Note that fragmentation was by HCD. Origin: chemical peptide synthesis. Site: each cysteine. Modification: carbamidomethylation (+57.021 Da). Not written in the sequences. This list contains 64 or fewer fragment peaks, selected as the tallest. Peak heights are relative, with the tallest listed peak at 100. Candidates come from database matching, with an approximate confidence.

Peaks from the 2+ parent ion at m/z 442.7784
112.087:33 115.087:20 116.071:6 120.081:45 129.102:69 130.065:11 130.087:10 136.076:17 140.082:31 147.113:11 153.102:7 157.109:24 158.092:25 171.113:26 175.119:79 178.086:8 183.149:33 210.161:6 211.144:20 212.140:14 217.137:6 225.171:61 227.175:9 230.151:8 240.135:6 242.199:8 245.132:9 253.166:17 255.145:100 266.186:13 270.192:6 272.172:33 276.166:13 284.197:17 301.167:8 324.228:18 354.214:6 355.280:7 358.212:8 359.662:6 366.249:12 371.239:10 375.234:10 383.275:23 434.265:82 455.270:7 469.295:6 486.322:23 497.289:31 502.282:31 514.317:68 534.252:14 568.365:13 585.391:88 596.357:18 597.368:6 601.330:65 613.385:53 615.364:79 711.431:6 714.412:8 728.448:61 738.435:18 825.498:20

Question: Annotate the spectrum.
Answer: 175.119 -> y1 +R, 272.172 -> y2 +P, 371.239 -> y3 +V, 502.282 -> y4 +M, 615.364 -> y5 +I, 728.448 -> y6 +I, 270.192 -> b2 +RI, 383.275 -> b3 +I, 514.317 -> b4 +M, 613.385 -> b5 +V, 157.109 -> y1-H2O, 158.092 -> y1-NH3, 255.145 -> y2-NH3, 354.214 -> y3-NH3, 253.166 -> b2-NH3, 366.249 -> b3-NH3, 497.289 -> b4-NH3, 596.357 -> b5-NH3, 242.199 -> a2, 355.280 -> a3, 486.322 -> a4, 585.391 -> a5, 434.265 -> precursor-NH3 2+, 217.137 -> internal-IM-CO, 227.175 -> internal-II, 245.132 -> internal-IM, 112.087 -> Imm-R-NH3

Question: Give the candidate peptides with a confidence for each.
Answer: RIIMVPR
Posterior probability: 99%

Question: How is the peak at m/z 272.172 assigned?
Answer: It is y2 at m/z 272.172: the last 2 residues (PR), charge 1+.